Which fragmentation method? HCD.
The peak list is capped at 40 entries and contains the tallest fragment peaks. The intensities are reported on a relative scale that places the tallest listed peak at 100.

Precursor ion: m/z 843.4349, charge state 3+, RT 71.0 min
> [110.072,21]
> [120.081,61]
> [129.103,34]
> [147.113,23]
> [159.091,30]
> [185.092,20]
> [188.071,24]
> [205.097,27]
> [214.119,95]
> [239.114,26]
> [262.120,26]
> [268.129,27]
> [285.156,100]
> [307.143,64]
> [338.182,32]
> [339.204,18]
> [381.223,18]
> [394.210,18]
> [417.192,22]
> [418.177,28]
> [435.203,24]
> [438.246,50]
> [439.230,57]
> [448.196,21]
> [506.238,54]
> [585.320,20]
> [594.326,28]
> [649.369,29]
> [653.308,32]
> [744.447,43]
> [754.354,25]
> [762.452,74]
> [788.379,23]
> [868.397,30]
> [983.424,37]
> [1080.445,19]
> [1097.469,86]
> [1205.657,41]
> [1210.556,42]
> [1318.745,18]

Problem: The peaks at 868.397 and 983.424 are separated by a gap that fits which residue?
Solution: Gap 115.027: aspartate (D), residue mass 115.027.

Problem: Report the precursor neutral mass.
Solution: Taking the proton mass 1.00728 off the m/z and then multiplying by 3 gives 2527.283 Da.

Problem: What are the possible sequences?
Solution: TVHTPLLPSTTGLLNDNTFAQC(+57.02)K
Probability: 99%

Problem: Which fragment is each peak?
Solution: 110.07: Imm-H, 120.08: Imm-F, 129.10: y1-H2O, 147.11: y1, 185.09: internal PS, 239.11: internal HT, 307.14: y2, 338.18: b3, 417.19: y3-H2O, 418.18: y3-NH3, 435.20: y3, 439.23: b4, 506.24: y4, 594.33: b12-H2O++, 649.37: b6, 653.31: y5, 744.45: b7-H2O, 754.35: y6, 762.45: b7, 868.40: y7, 983.42: y8, 1080.45: y9-NH3, 1097.47: y9, 1205.66: b12, 1210.56: y10, 1318.75: b13

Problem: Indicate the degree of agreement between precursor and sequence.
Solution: Calculated m/z: 843.4320; error: +3.5 ppm.

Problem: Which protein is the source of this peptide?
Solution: D-3-phosphoglycerate dehydrogenase (PHGDH, O43175), residues 204 to 226.

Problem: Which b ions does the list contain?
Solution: b3, b4, b6, b7, b12 and b13.